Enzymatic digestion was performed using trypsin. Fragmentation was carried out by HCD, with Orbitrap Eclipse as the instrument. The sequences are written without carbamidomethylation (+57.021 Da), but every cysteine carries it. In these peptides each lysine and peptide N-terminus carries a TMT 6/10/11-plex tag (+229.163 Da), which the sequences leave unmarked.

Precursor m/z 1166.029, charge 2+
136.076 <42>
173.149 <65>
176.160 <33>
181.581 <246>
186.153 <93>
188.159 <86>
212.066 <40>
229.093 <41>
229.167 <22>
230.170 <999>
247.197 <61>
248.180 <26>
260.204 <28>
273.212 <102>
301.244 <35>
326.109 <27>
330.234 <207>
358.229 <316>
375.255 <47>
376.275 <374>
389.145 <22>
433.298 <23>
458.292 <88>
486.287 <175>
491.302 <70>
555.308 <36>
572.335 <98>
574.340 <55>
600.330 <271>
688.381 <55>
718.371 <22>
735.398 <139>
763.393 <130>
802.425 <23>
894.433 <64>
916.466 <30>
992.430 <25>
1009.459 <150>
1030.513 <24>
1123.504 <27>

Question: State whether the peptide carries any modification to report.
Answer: Yes, it is modified: oxidation on M13.

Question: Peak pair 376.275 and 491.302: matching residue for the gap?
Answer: gap=115.027; residue=aspartate (D); residue mass=115.027

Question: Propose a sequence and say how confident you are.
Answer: QQNYMDNNNNNNM[+15.9949]DK
Assignment confidence: almost certain

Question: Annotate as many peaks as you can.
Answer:
  136.076 immonium Y
  229.093 int. NN
  230.170 cleaved tag
  330.234 a1
  358.229 b1
  376.275 y1
  458.292 a2
  486.287 b2
  491.302 y2
  572.335 a3
  574.340 y3-CH4SO
  600.330 b3
  688.381 y4-CH4SO
  735.398 a4
  763.393 b4
  802.425 y5-CH4SO
  894.433 b5
  916.466 y6-CH4SO
  992.430 b6-NH3
  1009.459 b6
  1030.513 y7-CH4SO
  1123.504 b7

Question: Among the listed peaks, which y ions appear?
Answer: y1 and y2.

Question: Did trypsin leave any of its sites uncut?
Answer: No missed sites.

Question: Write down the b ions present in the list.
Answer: b1, b2, b3, b4, b5, b6 and b7.